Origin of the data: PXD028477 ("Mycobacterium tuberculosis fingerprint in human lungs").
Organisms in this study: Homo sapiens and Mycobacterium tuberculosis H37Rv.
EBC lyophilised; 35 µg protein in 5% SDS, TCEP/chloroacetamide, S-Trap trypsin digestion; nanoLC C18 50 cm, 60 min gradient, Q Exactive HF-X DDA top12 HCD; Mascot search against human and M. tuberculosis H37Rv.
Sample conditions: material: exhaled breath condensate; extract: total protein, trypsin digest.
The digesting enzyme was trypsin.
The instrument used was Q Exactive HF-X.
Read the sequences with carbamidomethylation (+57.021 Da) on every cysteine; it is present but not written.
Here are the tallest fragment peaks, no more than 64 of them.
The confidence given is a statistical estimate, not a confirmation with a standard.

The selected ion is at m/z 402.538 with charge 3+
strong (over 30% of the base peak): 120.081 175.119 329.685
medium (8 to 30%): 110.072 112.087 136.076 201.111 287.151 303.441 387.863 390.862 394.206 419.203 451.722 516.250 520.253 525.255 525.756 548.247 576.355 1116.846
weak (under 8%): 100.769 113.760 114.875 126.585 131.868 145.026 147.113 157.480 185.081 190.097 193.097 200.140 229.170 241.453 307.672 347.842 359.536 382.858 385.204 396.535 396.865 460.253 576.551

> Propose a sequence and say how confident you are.
FRDETRPER (firm, 98%)

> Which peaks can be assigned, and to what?
Imm-R-NH3 = 112.087, Imm-F = 120.081, y1 = 175.119, y3²⁺ = 201.111, b2-NH3 = 287.151, y5²⁺ = 329.685, y6-H2O²⁺ = 385.204, y6²⁺ = 394.206, prec-H2O³⁺ = 396.535, prec-NH3³⁺ = 396.865, b3 = 419.203, b8²⁺ = 516.250, a4 = 520.253, b4 = 548.247

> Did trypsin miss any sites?
Total missed: 1 (after R2).

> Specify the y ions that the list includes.
y1, y3, y5 and y6.

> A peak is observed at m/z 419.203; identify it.
For m/z 419.203, the assignment is b3: the first 3 residues (FRD), charge 1+.

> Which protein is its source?
Uncharacterized protein Rv1265 (Rv1265, P9WM49, Mycobacterium tuberculosis), residues 118 to 126.